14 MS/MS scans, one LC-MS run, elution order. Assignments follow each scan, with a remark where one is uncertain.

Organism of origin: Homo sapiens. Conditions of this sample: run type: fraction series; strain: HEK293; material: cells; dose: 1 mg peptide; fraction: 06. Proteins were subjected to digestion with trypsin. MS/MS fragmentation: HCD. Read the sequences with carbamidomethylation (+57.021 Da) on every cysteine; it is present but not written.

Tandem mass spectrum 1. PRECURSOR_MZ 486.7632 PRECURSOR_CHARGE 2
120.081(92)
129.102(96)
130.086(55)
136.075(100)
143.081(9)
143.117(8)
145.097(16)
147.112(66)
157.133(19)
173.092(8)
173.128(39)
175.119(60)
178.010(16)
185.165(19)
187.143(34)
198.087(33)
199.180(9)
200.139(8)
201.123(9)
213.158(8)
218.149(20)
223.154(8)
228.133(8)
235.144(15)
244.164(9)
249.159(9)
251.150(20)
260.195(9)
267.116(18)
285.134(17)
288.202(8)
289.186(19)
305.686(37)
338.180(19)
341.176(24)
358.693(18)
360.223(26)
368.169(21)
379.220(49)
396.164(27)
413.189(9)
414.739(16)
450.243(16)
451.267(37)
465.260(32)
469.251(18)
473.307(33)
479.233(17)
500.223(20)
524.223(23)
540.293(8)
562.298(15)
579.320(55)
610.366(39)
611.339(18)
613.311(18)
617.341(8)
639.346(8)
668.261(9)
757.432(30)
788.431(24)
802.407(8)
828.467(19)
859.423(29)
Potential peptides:
1. [+43.0058]-TAFHLAAAK (prob. 99%)
Intensity explained: 44% | Residues the ladder does not order: none
What each peak is:
129.10,y1-H2O
120.08,imm(F)
147.11,y1
130.09,y1-NH3
379.22,y7^2
610.37,y6
305.69,y6^2
198.09,b2-H2O
473.31,y5
757.43,y7
360.22,y4
500.22,b4
218.15,y2
289.19,y3
828.47,y8
613.31,b5
469.25,int(AFHL)
414.74,y8^2
201.12,y2-NH3
200.14,y2-H2O

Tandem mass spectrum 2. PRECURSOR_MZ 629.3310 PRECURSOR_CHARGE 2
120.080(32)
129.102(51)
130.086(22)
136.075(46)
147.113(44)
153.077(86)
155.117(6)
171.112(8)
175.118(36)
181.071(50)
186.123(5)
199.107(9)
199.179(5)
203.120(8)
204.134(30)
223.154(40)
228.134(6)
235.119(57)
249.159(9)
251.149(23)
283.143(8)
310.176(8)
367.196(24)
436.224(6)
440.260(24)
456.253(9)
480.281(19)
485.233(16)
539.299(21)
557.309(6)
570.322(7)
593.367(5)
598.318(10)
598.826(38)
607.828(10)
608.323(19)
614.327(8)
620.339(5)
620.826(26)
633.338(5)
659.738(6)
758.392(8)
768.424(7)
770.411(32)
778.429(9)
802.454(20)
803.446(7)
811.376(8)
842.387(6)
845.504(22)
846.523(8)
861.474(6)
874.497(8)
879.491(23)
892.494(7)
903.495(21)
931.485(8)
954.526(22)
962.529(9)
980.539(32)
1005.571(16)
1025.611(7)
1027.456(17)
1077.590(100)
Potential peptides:
1. [+43.0058]-HPTTGQILGYK (prob. 99%)
Intensity explained: 47% | Residues the ladder does not order: T4-Q6
What each peak is:
1077.59,y10
153.08,a1
129.10,y1-H2O
181.07,b1
136.08,imm(Y)
147.11,y1
980.54,y9
367.20,y3
879.49,y8
130.09,y1-NH3
539.30,y10^2
480.28,y4
485.23,int(PTTGQ)
598.32,int(PTTGQI)
199.11,int(PT)
962.53,y9-H2O
171.11,int(LG)
310.18,y2
861.47,y8-H2O
593.37,y5

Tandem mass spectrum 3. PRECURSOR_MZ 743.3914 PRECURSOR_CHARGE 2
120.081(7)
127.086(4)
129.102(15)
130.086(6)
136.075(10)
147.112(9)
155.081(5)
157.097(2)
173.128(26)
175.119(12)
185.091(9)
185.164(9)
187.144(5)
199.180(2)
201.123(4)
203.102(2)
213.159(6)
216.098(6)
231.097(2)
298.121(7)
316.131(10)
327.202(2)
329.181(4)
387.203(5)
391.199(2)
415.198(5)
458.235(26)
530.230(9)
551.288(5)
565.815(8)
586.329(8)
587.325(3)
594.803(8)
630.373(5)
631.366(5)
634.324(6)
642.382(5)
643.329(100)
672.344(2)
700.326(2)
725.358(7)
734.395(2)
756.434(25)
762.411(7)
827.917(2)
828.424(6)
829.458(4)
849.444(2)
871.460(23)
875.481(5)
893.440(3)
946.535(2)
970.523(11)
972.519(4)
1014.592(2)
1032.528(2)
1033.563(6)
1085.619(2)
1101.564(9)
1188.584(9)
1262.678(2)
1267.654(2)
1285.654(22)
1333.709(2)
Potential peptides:
1. SIPSMVDGLKPGQ[+0.9840]R (prob. 99%)
Intensity explained: 64% | Residues the ladder does not order: S1-I2, G8-L9, P11-Q13
What each peak is:
643.33,y12^2
173.13,a2
458.24,y4
756.43,y7
871.46,y8
1285.65,y12
175.12,y1
970.52,y9
316.13,int(PSM)
185.09,int(PS)
1101.56,y10
530.23,int(PSMVD)
594.80,y11^2
586.33,y5
298.12,int(PSM-H2O)
634.32,y12-H2O^2
551.29,y10^2
415.20,int(PSMV)
155.08,int(PG)
127.09,int(PG-CO)
201.12,b2
157.10,int(PS-CO)
1267.65,y12-H2O

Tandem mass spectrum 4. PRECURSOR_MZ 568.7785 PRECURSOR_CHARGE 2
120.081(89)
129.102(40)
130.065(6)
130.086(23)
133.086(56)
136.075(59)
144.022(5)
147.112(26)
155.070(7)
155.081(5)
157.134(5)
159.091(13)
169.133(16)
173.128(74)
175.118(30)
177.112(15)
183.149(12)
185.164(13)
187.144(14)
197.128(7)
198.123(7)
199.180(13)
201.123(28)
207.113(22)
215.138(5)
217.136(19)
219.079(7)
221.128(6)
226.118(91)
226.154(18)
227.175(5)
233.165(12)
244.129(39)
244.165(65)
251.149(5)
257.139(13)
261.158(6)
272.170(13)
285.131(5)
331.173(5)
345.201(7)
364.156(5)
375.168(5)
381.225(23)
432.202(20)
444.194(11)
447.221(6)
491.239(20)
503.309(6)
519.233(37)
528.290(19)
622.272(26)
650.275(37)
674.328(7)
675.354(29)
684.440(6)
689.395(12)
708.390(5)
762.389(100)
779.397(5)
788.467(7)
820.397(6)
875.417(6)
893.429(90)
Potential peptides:
1. [+43.0058]-SIMSFFHPK (prob. 99%)
Intensity explained: 55% | Residues the ladder does not order: S1-I2
What each peak is:
762.39,y6
226.12,b2-H2O
893.43,y7
120.08,imm(F)
244.17,y2
129.10,y1-H2O
244.13,b2
519.23,int(SFFH)
675.35,y5
147.11,y1
130.09,y1-NH3
381.23,y3
432.20,int(FFH)
528.29,y4
226.15,y2-H2O
257.14,int(FH-CO)
444.19,b4-H2O
219.08,int(MS)
875.42,y7-H2O
447.22,y7^2
375.17,b3
285.13,int(FH)

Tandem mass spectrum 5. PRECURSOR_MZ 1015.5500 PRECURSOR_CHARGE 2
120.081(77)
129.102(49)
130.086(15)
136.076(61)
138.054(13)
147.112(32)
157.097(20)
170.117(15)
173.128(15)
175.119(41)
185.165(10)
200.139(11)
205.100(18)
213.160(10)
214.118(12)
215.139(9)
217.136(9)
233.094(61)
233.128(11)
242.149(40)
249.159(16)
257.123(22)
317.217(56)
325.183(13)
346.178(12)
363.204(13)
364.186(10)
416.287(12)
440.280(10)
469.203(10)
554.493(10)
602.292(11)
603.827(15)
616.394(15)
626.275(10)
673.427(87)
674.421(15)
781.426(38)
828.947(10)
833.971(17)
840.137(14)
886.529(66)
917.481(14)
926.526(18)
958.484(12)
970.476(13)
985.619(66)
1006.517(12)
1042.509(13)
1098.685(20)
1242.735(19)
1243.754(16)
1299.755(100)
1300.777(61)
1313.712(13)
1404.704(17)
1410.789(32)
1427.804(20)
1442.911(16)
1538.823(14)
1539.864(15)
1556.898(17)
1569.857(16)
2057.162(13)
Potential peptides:
1. TMIQQQGGSIVNVGSIVGLK at M+1 (prob. 60%)
2. TMIQ[+0.9840]QQGGSIVNVGSIVGLK (prob. 20%)
3. TMIQQ[+0.9840]QGGSIVNVGSIVGLK (prob. 10%)
What each peak is (first sequence):
1299.76,y14
673.43,y7
886.53,y9
233.09,b2
317.22,y3
129.10,y1-H2O
242.15,int(IQ)
1410.79,y15-NH3
147.11,y1
257.12,int(QQ)
1427.80,y15
1098.69,y11
157.10,int(VG)
1242.74,y13
205.10,a2
616.39,y6
130.09,y1-NH3
1538.82,y16-NH3
214.12,int(VN)
416.29,y4
346.18,b3
602.29,b5
213.16,int(IV)
185.17,int(IV-CO)

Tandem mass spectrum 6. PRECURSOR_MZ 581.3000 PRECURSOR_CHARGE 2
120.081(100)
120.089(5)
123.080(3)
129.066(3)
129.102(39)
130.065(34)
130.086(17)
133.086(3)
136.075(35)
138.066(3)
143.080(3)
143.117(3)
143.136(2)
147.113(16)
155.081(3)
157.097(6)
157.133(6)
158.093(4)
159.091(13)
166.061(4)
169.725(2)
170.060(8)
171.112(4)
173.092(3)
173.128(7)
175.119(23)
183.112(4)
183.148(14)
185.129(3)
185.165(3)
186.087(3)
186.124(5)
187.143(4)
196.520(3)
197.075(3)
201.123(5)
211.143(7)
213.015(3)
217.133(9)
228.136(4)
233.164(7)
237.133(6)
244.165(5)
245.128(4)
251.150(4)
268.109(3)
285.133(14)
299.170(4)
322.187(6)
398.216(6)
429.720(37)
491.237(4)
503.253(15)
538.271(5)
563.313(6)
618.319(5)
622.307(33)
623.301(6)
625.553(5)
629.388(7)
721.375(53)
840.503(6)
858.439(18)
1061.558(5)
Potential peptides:
1. [+43.0058]-IFHVNWFR (prob. 99%)
Intensity explained: 54% | Residues the ladder does not order: N5-W6
What each peak is:
120.08,imm(F)
721.38,y5
129.10,a1
429.72,y6^2
622.31,y4
175.12,y1
858.44,y6
503.25,y7^2
285.13,int(FH)
159.09,imm(W)
322.19,y2
237.13,int(HV)
157.10,b1
491.24,y3-NH3
158.09,y1-NH3

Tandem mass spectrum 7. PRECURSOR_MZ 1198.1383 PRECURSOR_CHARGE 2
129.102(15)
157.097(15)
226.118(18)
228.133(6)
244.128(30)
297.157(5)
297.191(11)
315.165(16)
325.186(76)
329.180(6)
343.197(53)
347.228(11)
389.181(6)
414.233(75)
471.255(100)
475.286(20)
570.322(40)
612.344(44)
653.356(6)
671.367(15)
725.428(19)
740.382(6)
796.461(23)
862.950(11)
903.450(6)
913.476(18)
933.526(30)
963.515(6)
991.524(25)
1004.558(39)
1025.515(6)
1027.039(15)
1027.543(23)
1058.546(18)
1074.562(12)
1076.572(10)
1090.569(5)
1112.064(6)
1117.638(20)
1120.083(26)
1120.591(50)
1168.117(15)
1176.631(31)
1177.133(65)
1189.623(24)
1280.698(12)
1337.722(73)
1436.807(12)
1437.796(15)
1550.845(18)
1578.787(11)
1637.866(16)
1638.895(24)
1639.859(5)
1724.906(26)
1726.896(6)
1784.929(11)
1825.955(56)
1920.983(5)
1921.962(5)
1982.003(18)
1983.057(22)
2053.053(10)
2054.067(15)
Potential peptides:
1. [+43.0058]-ISVAGVTSSNVGYLAHAIHQVTK (prob. 99%)
Intensity explained: 81% | Residues the ladder does not order: T22-K23
What each peak is:
471.26,b5
325.19,b3-H2O
414.23,b4
1337.72,y12
1825.96,y17
343.20,b3
1120.59,y22^2+i
612.34,y5
570.32,b6
1004.56,y9
933.53,y8
244.13,b2
1724.91,y16
1120.08,y22^2
991.52,y19^2
1189.62,p-NH3^2
1027.54,y20^2+i
796.46,y7
1117.64,y10
475.29,y4
725.43,y6
1550.85,y14
1058.55,b11
226.12,b2-H2O
913.48,y17^2
315.17,int(SVAG)
1637.87,y15
1027.04,y20^2
129.10,a1
2054.07,y20+i
157.10,b1
671.37,b7
1280.70,y11
1074.56,b21^2
1436.81,y13
862.95,y16^2
347.23,y3
1076.57,y21^2
2053.05,y20
740.38,b8-H2O
329.18,int(QVT)
653.36,b7-H2O
228.13,int(QV)
1920.98,b19

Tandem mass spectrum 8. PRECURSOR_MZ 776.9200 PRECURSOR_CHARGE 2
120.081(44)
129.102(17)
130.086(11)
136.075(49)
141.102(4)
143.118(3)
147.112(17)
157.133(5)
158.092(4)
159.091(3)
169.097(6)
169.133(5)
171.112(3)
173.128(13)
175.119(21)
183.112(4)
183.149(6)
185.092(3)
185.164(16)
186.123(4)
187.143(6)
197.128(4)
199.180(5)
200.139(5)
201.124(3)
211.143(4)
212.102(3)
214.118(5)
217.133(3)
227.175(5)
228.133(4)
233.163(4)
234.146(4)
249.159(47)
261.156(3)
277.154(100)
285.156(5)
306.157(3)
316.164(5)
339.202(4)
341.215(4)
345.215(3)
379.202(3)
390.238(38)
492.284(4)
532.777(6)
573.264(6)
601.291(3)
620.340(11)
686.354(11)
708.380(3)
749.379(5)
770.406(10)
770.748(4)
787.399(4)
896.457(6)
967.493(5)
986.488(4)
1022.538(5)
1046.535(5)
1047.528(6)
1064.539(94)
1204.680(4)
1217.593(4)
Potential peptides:
1. YLLVPAFQ[+0.9840]GALTMK (prob. 99%)
Intensity explained: 72% | Residues the ladder does not order: Y1-L2, G9-A10, T12-M13
What each peak is:
277.15,b2
1064.54,y10
136.08,imm(Y)
249.16,a2
120.08,imm(F)
390.24,b3
129.10,y1-H2O
147.11,y1
620.34,y6
130.09,y1-NH3
573.26,int(PAFQ[+0.9840]GA)
1047.53,y10-NH3
896.46,y8
532.78,y10^2
169.10,int(PA)
169.13,int(VP-CO)
967.49,y9
749.38,y7
199.18,int(LL-CO)
1046.54,y10-H2O
316.16,int(PAF)
227.18,int(LL)
492.28,y4
141.10,int(PA-CO)
197.13,int(VP)
379.20,y3

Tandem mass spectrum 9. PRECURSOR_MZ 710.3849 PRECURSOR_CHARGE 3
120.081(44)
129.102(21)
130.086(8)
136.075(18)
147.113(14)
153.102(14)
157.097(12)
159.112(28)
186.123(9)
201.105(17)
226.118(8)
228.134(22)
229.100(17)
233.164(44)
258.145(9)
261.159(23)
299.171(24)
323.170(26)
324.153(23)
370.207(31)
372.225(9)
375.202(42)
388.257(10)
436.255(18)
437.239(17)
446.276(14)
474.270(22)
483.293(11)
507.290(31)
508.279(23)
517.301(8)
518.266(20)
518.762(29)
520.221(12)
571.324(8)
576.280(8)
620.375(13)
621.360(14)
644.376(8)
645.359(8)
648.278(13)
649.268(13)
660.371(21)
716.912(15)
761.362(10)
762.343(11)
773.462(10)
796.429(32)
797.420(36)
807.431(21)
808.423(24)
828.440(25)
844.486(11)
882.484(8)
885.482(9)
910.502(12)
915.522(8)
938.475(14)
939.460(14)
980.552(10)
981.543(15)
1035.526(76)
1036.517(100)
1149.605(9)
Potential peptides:
1. FINVPPQIALPMYQQ[+0.9840]LQK (prob. 75%)
2. FINVPPQ[+0.9840]IALPMYQQLQK (prob. 10%)
3. FINVPPQIALPMYQ[+0.9840]QLQK (prob. 5%)
Localization is not certain.
What each peak is (first sequence):
1036.52,y8
233.16,a2
120.08,imm(F)
375.20,b3
796.43,b7
507.29,int(PPQIA)
518.76,y8^2
323.17,int(PPQ)
828.44,y14^2
808.42,y6
261.16,b2
474.27,b4
129.10,y1-H2O
436.26,int(PPQI)
136.08,imm(Y)
939.46,y7
446.28,a4
147.11,y1
649.27,int(PMYQQ[+0.9840])
620.38,int(PPQIAL)
520.22,int(PMYQ)
762.34,int(PMYQQ[+0.9840]L)
388.26,y3
980.55,b9
1149.61,y9
258.15,y2-NH3
517.30,y4
130.09,y1-NH3
571.32,b5
645.36,y5

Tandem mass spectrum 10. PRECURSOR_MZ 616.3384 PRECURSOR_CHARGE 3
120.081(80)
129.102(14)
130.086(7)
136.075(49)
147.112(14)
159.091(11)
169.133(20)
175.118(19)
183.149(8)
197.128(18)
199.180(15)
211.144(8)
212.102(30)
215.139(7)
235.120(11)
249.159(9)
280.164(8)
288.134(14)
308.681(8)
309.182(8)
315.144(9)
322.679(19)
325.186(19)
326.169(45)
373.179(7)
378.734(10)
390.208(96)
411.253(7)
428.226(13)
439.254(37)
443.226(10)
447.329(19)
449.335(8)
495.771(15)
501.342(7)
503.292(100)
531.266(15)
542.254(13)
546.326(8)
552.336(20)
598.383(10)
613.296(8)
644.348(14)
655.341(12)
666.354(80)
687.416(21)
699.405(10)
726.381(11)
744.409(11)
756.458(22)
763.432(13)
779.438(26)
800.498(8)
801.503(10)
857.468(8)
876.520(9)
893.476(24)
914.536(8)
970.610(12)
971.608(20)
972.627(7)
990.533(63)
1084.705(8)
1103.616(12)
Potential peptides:
1. ASFPVQ[+0.9840]ILPNLYLGSAR (prob. 99%)
Intensity explained: 65% | Residues the ladder does not order: A1-I7, G14-A16
What each peak is:
503.29,y5
390.21,y4
666.35,y6
120.08,imm(F)
990.53,y9
136.08,imm(Y)
326.17,int(PVQ[+0.9840])
439.25,int(PVQ[+0.9840]I)
212.10,int(PN)
779.44,y7
893.48,y8
552.34,int(PVQ[+0.9840]IL)
169.13,int(PV-CO)
175.12,y1
325.19,int(LPN)
197.13,int(PV)
495.77,y9^2
288.13,b3-H2O
1103.62,y10
726.38,b7-H2O
613.30,b6-H2O
211.14,int(LP)
857.47,b8
183.15,int(LP-CO)
373.18,y4-NH3

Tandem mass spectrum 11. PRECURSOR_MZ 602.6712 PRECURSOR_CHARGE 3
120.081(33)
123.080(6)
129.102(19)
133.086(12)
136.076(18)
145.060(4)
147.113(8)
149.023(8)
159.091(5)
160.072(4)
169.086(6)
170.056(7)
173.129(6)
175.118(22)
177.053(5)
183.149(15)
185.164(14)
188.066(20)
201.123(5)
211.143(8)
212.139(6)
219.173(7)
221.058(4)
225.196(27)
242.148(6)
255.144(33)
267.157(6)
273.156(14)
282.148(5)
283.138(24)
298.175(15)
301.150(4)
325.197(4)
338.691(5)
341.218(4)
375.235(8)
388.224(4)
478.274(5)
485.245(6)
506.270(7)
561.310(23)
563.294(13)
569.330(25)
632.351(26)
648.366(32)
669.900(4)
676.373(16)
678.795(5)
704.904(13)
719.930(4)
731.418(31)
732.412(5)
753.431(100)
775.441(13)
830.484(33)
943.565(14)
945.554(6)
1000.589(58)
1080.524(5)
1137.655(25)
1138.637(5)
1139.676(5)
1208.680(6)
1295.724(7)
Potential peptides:
1. [+43.0058]-GSLPLSAHGIVVAWLSR (prob. 99%)
Intensity explained: 64% | Residues the ladder does not order: G1-S2, L15-S16
What each peak is:
753.43,y14^2
1000.59,y9
830.48,y7
648.37,y12^2
731.42,y6
632.35,y5
569.33,y10^2
1137.66,y10
283.14,b3-H2O
561.31,y4
175.12,y1
188.07,b2
183.15,int(LP-CO)
298.18,int(SLP)
943.57,y8
273.16,a3
704.90,y13^2
563.29,int(PLSAHG)
211.14,int(LP)
375.24,y3
506.27,int(PLSAH)
170.06,b2-H2O
1295.72,y12
173.13,int(SL-CO)
1208.68,y11
159.09,imm(W)
201.12,int(SL)
301.15,b3
160.07,a2

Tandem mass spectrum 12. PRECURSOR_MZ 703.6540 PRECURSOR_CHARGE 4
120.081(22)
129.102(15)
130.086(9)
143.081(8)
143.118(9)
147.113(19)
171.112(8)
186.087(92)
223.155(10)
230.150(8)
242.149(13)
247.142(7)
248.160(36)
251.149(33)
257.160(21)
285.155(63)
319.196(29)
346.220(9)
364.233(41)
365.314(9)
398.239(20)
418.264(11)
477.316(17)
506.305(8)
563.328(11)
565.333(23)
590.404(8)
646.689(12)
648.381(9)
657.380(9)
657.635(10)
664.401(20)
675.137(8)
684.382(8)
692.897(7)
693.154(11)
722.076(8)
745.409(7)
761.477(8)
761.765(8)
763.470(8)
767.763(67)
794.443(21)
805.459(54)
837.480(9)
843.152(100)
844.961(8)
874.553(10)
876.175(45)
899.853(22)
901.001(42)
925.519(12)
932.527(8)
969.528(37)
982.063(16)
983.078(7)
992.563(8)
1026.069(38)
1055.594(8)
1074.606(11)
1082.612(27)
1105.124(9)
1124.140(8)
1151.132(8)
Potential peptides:
1. [+43.0058]-AAVLLHLLHNVVRPQDQTVVFVATK (prob. 99%)
Intensity explained: 86% | Residues the ladder does not order: V12-T18
What each peak is:
843.15,y22^3
186.09,b2
767.76,y20^3
285.16,b3
805.46,y21^3
876.18,y23^3
901.00,y16^2
364.23,int(LLH)
1026.07,y18^2
969.53,y17^2
248.16,y2
251.15,int(LH)
319.20,y3
1082.61,y19^2
565.33,y5
120.08,imm(F)
899.85,y24^3
257.16,a3
794.44,y14^2
664.40,y6
398.24,b4
147.11,y1
477.32,int(LLHL)
129.10,y1-H2O
646.69,y17^3
418.26,y4
1074.61,b19^2
563.33,b10^2
657.64,y23^4+i
874.55,b8
223.16,int(LH-CO)
143.12,int(AV-CO)
130.09,y1-NH3
648.38,b6
657.38,y23^4
722.08,y19^3
1151.13,y20^2
1124.14,b20^2
684.38,y18^3
171.11,int(AV)
506.31,b9^2
763.47,y7
230.15,y2-H2O
247.14,int(VF)

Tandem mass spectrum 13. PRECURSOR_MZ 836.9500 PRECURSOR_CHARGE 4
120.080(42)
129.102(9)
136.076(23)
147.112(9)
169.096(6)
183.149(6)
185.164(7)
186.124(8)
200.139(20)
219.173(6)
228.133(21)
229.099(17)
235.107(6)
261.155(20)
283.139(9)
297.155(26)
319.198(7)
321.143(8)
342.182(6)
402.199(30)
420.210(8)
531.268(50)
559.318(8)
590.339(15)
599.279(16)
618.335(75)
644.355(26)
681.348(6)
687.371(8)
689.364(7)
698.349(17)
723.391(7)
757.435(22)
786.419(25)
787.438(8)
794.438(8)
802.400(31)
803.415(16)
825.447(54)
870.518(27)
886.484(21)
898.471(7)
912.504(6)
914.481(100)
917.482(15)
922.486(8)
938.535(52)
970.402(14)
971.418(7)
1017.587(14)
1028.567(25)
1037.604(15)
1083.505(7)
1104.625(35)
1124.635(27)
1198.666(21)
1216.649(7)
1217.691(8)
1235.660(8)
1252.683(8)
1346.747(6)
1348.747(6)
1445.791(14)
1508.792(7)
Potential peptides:
1. RFQSVPAQPGQTSPLLQYFGILLDQGQLNK at M+1 (prob. 90%)
Intensity explained: 45% | Residues the ladder does not order: R1-V5, P6-A7, P9-Q17, Y18-F19, G20-I21, G26-L28
What each peak is:
914.48,b8
618.34,b5
120.08,imm(F)
802.40,y7
1124.64,y10-NH3
297.16,int(PAQ)
1028.57,y9
786.42,b7
136.08,imm(Y)
886.48,a8
1198.67,y11
261.16,y2
698.35,b6-NH3
590.34,a5
129.10,y1-H2O
283.14,int(QPG)
147.11,y1
687.37,y6
559.32,y5
1508.79,y13
898.47,y8-NH3
Probable second peptide in the scan: NLPMISFLILPMQR (2+, m/z 836.97): b2 228.13, y4 531.27, y5 644.36, y6 757.44, y7 870.52, y8 1017.59, y11 1348.75, y12 1445.79

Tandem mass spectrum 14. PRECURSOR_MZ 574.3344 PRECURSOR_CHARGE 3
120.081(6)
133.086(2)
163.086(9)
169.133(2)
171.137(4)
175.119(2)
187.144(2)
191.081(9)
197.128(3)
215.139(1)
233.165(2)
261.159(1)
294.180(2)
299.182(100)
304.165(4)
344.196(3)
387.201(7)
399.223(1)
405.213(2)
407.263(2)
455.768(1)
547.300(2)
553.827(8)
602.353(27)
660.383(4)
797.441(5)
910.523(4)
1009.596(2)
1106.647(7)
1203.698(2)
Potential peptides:
1. [+43.0058]-FLTLPPVLHLQLMR (prob. 99%)
Intensity explained: 50% | Residues the ladder does not order: Q11-M13
What each peak is:
602.35,y10^2
191.08,b1
163.09,a1
553.83,y9^2
1106.65,y9
387.20,b3-H2O
120.08,imm(F)
797.44,y6
910.52,y7
304.17,b2
660.38,y5
197.13,int(PV)
1203.70,y10
1009.60,y8
407.26,int(LPPV)
187.14,int(LT-CO)
294.18,int(PPV)
547.30,y4
169.13,int(PV-CO)
405.21,b3
175.12,y1
399.22,y6^2
455.77,y7^2
215.14,int(LT)